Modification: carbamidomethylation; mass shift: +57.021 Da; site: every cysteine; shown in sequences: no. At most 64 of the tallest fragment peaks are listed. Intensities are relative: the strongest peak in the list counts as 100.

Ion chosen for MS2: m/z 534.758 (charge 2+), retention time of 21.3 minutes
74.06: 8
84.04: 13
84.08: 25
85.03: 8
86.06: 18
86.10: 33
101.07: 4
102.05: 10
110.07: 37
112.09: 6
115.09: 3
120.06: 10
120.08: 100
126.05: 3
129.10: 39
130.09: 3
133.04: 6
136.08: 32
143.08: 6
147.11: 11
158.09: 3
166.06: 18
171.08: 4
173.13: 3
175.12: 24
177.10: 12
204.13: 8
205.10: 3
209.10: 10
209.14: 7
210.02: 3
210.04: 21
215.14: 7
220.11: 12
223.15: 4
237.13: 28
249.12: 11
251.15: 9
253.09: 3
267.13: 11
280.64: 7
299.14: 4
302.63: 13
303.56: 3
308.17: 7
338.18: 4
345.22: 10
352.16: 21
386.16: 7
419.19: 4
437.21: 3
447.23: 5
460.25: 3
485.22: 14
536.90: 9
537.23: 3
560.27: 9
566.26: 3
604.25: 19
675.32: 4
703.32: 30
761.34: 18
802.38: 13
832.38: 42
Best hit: VHAGEDDLGR, high, 99%
Chemical formula: C43H69N15O17
Theoretical neutral mass: 1067.4996 Da
Bond coverage: 7 of 9
Protein: Extracellular superoxide dismutase [Cu-Zn] (SOD3, P08294)
Organism: Homo sapiens
Neutral mass: 1067.501 Da
Residues the ladder does not order: G4-D6
Fragment matches:
- 175.12: y1
- 345.22: y3
- 460.25: y4
- 761.34: y7
- 832.38: y8
- 485.22: y9^2
- 237.13: b2
- 308.17: b3
- 419.19: b8^2
- 158.09: y1-17
- 209.14: a2
- 84.04: Imm-E-18
- 86.10: Imm-L/I
- 102.05: Imm-E
- 110.07: Imm-H
- 112.09: Imm-R-17

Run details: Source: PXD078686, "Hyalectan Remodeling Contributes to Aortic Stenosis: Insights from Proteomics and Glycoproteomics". Source organism: Homo sapiens. Experimental condition: material: aortic valve leaflet; extract: 4 M guanidine hydrochloride extract (core matrisome), deglycosylated. Enzyme: trypsin. The peptide ions were fragmented by HCD; the mass spectrometer was Q Exactive HF.